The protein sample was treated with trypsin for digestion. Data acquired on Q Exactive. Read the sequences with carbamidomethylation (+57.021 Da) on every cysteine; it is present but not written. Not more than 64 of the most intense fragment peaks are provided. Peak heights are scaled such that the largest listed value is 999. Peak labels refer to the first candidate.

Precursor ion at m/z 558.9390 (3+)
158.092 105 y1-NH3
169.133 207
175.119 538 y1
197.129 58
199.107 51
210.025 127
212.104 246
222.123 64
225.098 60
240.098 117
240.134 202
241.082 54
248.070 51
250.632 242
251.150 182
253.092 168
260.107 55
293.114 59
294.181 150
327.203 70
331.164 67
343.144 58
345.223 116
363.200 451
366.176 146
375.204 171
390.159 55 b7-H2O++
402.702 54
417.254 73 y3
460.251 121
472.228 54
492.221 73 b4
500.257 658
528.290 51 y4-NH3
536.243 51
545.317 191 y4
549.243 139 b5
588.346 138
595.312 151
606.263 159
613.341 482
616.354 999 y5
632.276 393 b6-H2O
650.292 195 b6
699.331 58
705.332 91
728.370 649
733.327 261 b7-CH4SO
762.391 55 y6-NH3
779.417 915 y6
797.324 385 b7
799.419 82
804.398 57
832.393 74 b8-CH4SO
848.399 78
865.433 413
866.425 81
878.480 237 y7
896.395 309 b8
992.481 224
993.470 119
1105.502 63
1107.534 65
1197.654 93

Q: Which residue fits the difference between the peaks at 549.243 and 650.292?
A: The observed gap, 101.049, agrees with the residue mass of threonine (T), 101.048.

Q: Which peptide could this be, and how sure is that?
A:
  GRYDGTM[Oxidation]VYAQNKR (99%)

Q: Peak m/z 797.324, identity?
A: The peak at m/z 797.324 comes from b7, that is, the first 7 residues (GRYDGTM), charge 1+.

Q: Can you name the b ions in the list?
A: b4, b5, b6, b7 and b8.

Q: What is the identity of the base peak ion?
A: The ion observed at m/z 616.354 is y5. It represents the last 5 residues (AQNKR), charge 1+.